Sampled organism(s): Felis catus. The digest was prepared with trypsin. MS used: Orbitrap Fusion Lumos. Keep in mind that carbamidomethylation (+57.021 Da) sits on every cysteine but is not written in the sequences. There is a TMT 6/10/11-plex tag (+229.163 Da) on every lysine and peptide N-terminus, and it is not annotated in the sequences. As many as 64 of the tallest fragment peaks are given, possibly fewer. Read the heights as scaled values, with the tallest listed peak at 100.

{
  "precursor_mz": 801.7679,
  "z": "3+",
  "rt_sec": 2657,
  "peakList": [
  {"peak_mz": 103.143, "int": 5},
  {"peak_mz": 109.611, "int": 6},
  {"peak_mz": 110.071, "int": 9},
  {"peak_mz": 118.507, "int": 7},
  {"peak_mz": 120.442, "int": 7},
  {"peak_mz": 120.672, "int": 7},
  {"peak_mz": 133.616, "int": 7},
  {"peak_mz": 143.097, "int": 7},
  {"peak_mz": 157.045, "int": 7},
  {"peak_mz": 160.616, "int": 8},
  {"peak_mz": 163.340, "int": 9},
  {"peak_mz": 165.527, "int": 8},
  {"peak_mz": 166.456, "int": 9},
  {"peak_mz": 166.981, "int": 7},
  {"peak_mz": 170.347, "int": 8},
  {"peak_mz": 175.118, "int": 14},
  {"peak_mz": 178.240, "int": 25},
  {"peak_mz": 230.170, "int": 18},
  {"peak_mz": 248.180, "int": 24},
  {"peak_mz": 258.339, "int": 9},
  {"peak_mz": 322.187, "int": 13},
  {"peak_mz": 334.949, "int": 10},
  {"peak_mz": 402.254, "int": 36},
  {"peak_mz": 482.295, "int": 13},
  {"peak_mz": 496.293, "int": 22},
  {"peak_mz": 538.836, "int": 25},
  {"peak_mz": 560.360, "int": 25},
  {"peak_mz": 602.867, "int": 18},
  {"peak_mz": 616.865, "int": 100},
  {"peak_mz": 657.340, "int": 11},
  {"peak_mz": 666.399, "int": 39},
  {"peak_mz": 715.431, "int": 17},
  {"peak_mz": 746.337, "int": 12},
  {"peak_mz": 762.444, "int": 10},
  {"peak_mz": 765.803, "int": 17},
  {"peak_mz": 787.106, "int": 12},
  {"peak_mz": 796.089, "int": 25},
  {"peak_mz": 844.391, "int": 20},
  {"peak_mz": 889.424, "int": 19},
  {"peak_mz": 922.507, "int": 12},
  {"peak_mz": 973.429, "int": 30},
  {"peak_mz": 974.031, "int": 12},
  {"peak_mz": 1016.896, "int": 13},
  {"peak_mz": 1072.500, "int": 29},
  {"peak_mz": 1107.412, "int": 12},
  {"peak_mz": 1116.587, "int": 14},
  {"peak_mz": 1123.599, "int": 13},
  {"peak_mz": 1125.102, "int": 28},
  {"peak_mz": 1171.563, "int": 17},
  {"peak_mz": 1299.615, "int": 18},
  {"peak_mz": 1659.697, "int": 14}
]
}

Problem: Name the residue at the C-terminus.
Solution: R = arginine.

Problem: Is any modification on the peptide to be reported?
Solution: No.

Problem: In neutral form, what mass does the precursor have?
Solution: 2402.282 Da, calculated as (m/z − 1.00728) × 3.

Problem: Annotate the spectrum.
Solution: y1 +R = 175.118, y8 = 844.391, y9 +E = 973.429, y10 +V = 1072.500, y11 +V = 1171.563, y12 +Q = 1299.615, b3++ +TKD = 402.254, b5++ +ST = 496.293, b7++ +IQ = 616.865, b8++ +V = 666.399, b14++ = 974.031, p-NH3+++ = 796.089, tag ion = 230.170

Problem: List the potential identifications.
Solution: TKDSTIQVVENGESPQGR
Confidence: 99%

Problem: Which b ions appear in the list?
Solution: b3, b5, b7, b8 and b14.

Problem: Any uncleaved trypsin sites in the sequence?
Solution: The peptide has 1, after K2.

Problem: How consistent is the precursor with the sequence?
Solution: The calculated value is m/z 801.7675, and the resulting error is +0.5 ppm.

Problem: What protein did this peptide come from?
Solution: Uromodulin (UMOD, A0ABI7Z939), residues 531 to 548.